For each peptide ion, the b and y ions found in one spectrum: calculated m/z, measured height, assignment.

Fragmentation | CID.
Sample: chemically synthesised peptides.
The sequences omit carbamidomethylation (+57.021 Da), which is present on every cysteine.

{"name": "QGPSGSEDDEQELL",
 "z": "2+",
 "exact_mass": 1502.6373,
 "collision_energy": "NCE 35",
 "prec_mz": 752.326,
 "x": [245.186,283.140,370.172,374.229,427.194,502.287,631.330,643.268,758.295,861.384,873.322,990.426,1002.365,1077.458,1130.423,1134.480,1221.512,1259.466,1318.564,1372.550],
 "I": [17,1,4,4,4,8,15,15,1,8,8,8,18,1,14,6,1,100,1,4],
 "ion": ["y2+","b3+","b4+","y3+","b5+","y4+","y5+","b7+","b8+","y7+","b9+","y8+","b10+","y9+","b11+","y10+","y11+","b12+","y12+","b13+"]}

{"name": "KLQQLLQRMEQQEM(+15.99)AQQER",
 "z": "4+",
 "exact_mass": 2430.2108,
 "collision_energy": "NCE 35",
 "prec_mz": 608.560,
 "x": [175.119,242.186,280.643,304.162,306.197,316.162,336.882,362.739,370.245,380.562,389.679,423.576,426.769,432.220,454.201,466.262,498.303,504.819,508.949,518.230,527.237,551.963,560.279,570.340,582.259,600.975,611.388,624.654,631.316,634.861,645.312,667.340,698.890,710.026,712.301,724.472,753.040,762.919,768.379,778.351,790.351,827.441,852.530,854.380,900.958,907.394,936.477,967.465,1000.506,1008.631,1031.494,1035.452,1064.536,1095.523,1139.672,1163.511,1268.714,1292.554],
 "I": [8,5,4,16,4,7,3,13,5,2,25,2,7,49,13,13,13,23,38,20,8,36,63,39,22,15,5,29,84,42,9,29,80,46,13,16,50,79,100,62,17,86,6,13,48,14,22,2,14,1,1,2,1,1,1,1,1,1],
 "ion": ["y1+","b2+","y4++","y2+","b5++","y5++","b8+++","b6++","b3+","b9+++","y6++","b10+++","b7++","y3+","y7++","b11+++","b4+","b8++","b12+++","y8++","y12+++","b13+++","y4+","b9++","y9++","b14+++","b5+","b15+++","y5+","b10++","y15+++","b16+++","b11++","b17+++","y11++","b6+","b18+++","b12++","y18+++","y6+","y12++","b13++","b7+","y13++","b14++","y7+","b15++","y15++","b16++","b8+","y16++","y8+","b17++","y17++","b9+","y9+","b10+","y10+"]}

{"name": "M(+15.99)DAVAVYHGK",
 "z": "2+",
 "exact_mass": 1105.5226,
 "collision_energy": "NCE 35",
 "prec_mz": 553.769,
 "x": [204.134,263.070,302.166,334.107,337.685,341.193,387.219,422.737,433.175,452.205,480.251,480.716,504.212,504.257,603.281,603.325,674.362,766.344,773.430,844.468,903.403,959.495,960.424],
 "I": [3,31,1,43,1,12,4,2,25,1,3,1,59,59,33,33,100,3,46,22,11,5,10],
 "ion": ["y2+","b2+","y5++","b3+","y6++","y3+","y7++","y8++","b4+","b8++","y9++","b9++","b5+","y4+","b6+","y5+","y6+","b7+","y7+","y8+","b8+","y9+","b9+"]}

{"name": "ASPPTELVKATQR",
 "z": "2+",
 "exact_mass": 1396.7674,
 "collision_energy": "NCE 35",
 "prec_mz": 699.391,
 "x": [256.129,303.178,353.182,404.225,408.259,454.230,462.263,475.262,523.304,548.306,571.830,583.272,603.357,612.335,620.356,663.872,702.426,795.425,815.510,923.520,944.552,994.557,1045.600,1095.604,1142.653,1223.663,1239.706],
 "I": [1,1,1,1,1,1,1,4,1,1,3,1,4,2,100,3,1,2,2,1,1,1,1,1,3,1,1],
 "ion": ["b3+","y2+","b4+","y3+","y7++","b5+","b9++","y4+","y9++","b11++","y10++","b6+","y5+","b12++","y11++","y12++","y6+","b8+","y7+","b9+","y8+","b10+","y9+","b11+","y10+","b12+","y11+"]}

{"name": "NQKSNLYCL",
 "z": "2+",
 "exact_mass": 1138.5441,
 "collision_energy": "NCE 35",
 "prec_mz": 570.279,
 "x": [229.622,243.109,292.133,343.185,371.204,424.717,449.229,455.196,458.236,504.732,513.258,682.323,685.363,769.355,848.426,897.450,1008.457,1025.508],
 "I": [5,26,99,1,12,4,3,58,3,99,42,2,40,13,100,57,5,2],
 "ion": ["b4++","b2+","y2+","b6++","b3+","b7++","y7++","y3+","b4+","b8++","y8++","y5+","b6+","y6+","b7+","y7+","b8+","y8+"]}

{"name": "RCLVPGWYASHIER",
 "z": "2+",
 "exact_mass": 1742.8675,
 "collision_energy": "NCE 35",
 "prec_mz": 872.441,
 "x": [304.162,317.139,417.246,430.223,435.226,438.222,516.758,529.292,531.262,552.276,554.305,559.773,595.792,608.299,626.344,641.337,657.833,664.322,683.366,712.374,720.864,785.385,794.390,875.437,1032.508,1061.516,1103.546,1118.538,1190.578,1215.591,1314.659,1327.636,1427.743,1440.720,1569.763,1587.774],
 "I": [3,4,3,10,2,1,4,46,2,4,8,1,1,8,3,13,3,20,7,13,43,20,15,1,12,7,23,5,31,100,17,11,20,5,60,34],
 "ion": ["y2+","b2+","y3+","b3+","b7++","y7++","b8++","b4+","y8++","b9++","y4+","y9++","b10++","y10++","b5+","y5+","y11++","b11++","b6+","y6+","b12++","b13++","y13++","y7+","b8+","y8+","b9+","y9+","b10+","y10+","y11+","b11+","y12+","b12+","b13+","y13+"]}

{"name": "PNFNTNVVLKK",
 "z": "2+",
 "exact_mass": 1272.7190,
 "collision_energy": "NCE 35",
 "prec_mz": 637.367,
 "x": [212.103,275.208,359.171,388.292,401.263,458.285,473.214,487.360,531.819,564.314,574.262,586.429,588.840,688.305,700.472,787.373,801.519,886.442,915.562,999.526,1062.631,1127.621,1176.674],
 "I": [28,26,22,35,9,17,33,44,45,52,27,25,97,17,26,47,33,65,60,63,100,72,23],
 "ion": ["b2+","y2+","b3+","y3+","y7++","y8++","b4+","y4+","y9++","b10++","b5+","y5+","y10++","b6+","y6+","b7+","y7+","b8+","y8+","b9+","y9+","b10+","y10+"]}

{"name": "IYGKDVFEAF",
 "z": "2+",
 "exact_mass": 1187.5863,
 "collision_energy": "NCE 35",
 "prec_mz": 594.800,
 "x": [166.086,237.123,277.155,289.153,334.176,366.166,412.221,428.216,456.727,462.271,476.742,512.261,513.234,538.258,577.298,612.303,676.366,727.330,823.435,855.425,912.446,952.477,1023.515,1075.510],
 "I": [1,28,34,1,6,9,5,3,3,11,16,100,51,36,30,4,39,2,22,2,94,62,47,11],
 "ion": ["y1+","y2+","b2+","b5++","b3+","y3+","b7++","y7++","y8++","b4+","b8++","b9++","y4+","y9++","b5+","y5+","b6+","y6+","b7+","y7+","y8+","b8+","b9+","y9+"]}

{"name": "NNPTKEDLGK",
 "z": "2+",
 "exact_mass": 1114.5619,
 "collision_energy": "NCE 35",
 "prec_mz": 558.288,
 "x": [204.134,229.093,278.148,281.148,317.218,326.146,345.195,400.183,427.194,432.245,444.245,485.235,501.267,561.288,684.331,689.383,790.430,799.358,887.483,912.442,969.464,1001.526],
 "I": [9,24,1,2,46,6,1,2,22,17,41,6,34,3,6,9,6,59,100,9,17,2],
 "ion": ["y2+","b2+","b5++","y5++","y3+","b3+","y6++","b7++","b4+","y4+","y8++","b9++","y9++","y5+","b6+","y6+","y7+","b7+","y8+","b8+","b9+","y9+"]}

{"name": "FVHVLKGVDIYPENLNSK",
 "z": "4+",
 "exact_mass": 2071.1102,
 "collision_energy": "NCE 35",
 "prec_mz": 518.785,
 "x": [147.113,231.140,234.145,242.139,242.155,247.144,261.162,288.161,294.185,298.681,332.527,348.188,352.682,362.729,384.203,391.240,401.209,424.576,440.774,456.927,461.272,482.740,498.287,499.942,537.956,539.282,554.829,563.645,575.315,575.651,596.355,609.332,636.361,642.355,642.676,646.330,674.841,684.887,704.357,724.450,738.888,749.409,781.472,795.430,801.410,806.430,862.972,880.540,963.028,964.473,995.567,1108.651,1271.715],
 "I": [1,1,1,1,1,1,1,4,1,1,1,5,1,2,1,2,71,18,4,7,13,10,8,34,7,3,87,2,28,28,2,3,100,4,4,1,1,4,7,2,1,12,1,1,29,7,1,1,1,1,1,1,1],
 "ion": ["y1+","y4++","y2+","b4++","b6+++","b2+","b7+++","y5++","b8+++","b5++","b9+++","y3+","y6++","b6++","b3+","b7++","y7++","b11+++","b8++","b12+++","y4+","y8++","b9++","b13+++","b14+++","y9++","b10++","y15+++","y5+","b15+++","b5+","y16+++","b11++","y17+++","b17+++","y11++","y12++","b12++","y6+","b6+","y13++","b13++","b7+","y14++","y7+","b14++","b15++","b8+","y17++","y8+","b9+","b10+","b11+"]}